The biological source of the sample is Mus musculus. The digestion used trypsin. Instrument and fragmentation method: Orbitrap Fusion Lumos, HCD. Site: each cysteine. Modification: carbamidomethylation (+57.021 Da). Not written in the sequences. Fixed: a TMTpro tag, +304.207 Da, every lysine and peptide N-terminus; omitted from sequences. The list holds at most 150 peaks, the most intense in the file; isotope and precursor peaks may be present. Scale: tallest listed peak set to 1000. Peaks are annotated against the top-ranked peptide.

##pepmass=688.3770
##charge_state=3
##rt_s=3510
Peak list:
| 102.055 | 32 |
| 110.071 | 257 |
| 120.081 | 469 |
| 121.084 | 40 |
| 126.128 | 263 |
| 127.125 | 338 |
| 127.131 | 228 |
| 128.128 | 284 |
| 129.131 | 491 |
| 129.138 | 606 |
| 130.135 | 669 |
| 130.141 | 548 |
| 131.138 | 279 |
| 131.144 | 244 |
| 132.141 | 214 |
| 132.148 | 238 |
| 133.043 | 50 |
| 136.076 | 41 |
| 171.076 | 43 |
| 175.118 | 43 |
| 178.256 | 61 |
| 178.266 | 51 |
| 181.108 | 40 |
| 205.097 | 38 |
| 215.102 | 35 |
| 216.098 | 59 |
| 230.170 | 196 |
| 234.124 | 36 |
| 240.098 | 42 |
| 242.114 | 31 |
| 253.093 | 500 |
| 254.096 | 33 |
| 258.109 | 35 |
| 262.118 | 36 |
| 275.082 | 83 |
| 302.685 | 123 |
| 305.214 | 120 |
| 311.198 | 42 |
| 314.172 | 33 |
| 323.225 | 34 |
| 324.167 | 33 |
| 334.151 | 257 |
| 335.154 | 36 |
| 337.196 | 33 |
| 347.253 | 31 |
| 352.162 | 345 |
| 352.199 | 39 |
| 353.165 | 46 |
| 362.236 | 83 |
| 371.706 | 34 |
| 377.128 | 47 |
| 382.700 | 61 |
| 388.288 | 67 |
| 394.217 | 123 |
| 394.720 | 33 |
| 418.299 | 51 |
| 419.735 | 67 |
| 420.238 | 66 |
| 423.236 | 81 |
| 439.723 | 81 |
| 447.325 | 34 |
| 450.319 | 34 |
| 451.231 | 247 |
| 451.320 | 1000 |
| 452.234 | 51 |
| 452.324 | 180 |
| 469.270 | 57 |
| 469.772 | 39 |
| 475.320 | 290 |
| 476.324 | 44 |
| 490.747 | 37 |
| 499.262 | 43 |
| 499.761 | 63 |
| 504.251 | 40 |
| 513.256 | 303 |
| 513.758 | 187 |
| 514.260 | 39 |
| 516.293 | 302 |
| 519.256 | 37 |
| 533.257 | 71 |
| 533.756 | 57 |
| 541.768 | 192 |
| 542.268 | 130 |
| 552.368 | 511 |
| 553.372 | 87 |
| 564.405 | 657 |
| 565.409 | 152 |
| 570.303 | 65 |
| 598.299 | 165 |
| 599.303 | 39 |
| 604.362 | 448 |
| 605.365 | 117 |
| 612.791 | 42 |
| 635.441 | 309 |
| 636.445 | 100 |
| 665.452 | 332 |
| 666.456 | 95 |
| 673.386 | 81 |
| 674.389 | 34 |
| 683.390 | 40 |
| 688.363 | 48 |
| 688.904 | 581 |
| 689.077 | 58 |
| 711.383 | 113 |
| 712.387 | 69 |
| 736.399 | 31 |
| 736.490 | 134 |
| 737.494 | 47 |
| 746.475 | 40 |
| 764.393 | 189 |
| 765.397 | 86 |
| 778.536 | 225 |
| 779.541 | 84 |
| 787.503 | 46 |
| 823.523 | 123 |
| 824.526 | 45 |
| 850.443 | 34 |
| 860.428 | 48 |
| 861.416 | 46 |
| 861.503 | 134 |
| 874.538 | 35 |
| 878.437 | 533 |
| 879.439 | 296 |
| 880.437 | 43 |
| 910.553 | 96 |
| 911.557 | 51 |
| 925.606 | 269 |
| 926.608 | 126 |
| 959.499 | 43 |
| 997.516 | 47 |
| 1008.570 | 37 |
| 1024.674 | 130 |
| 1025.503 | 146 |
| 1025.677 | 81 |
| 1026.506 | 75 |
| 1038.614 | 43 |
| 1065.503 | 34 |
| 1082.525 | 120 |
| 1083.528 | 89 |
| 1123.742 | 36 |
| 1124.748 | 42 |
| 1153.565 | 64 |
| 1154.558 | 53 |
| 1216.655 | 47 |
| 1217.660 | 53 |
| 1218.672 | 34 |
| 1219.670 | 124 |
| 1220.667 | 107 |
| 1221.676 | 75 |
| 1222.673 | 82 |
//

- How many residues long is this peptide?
  Peptide length = 14 residues.

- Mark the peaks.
  451.32 → y1+ +K
564.41 → y2+ +L
635.44 → y3+ +A
736.49 → y4+ +T
823.52 → y5+ +S
910.55 → y6+ +S
1038.61 → y8+ +GA
362.24 → b1+ +G
475.32 → b2+ +L
604.36 → b3+ +E
764.39 → b4+ +C
878.44 → b5+ +N
1025.50 → b6+ +F
1082.53 → b7+ +G
1153.57 → b8+ +A
860.43 → b5-H2O+
861.42 → b5-NH3+
1065.50 → b7-NH3+
447.33 → a2+
736.40 → a4+
850.44 → a5+
997.52 → a6+
216.10 → internal-GAS
102.06 → Imm-E
120.08 → Imm-F
133.04 → Imm-C(cam)
305.21 → cleaved tag
126.13 → reporter ion
127.13 → reporter ion
127.13 → reporter ion
128.13 → reporter ion
129.13 → reporter ion
129.14 → reporter ion
130.14 → reporter ion
130.14 → reporter ion
131.14 → reporter ion
131.14 → reporter ion
132.14 → reporter ion
132.15 → reporter ion
121.08 → Imm-F isotope
452.32 → y1+ isotope
476.32 → b2+ isotope
565.41 → y2+ isotope
605.37 → b3+ isotope
636.45 → y3+ isotope
737.49 → y4+ isotope
765.40 → b4+ isotope
824.53 → y5+ isotope
879.44 → b5+ isotope
880.44 → b5+ 2nd isotope
911.56 → y6+ isotope
1026.51 → b6+ isotope
1083.53 → b7+ isotope
1154.56 → b8+ isotope

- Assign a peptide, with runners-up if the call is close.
  GLECNFGASSTALK (99%)

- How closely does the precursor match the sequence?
  From the calculated m/z, 688.3744, an error of +3.8 ppm follows.

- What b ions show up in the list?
  b1, b2, b3, b4, b5, b6, b7 and b8.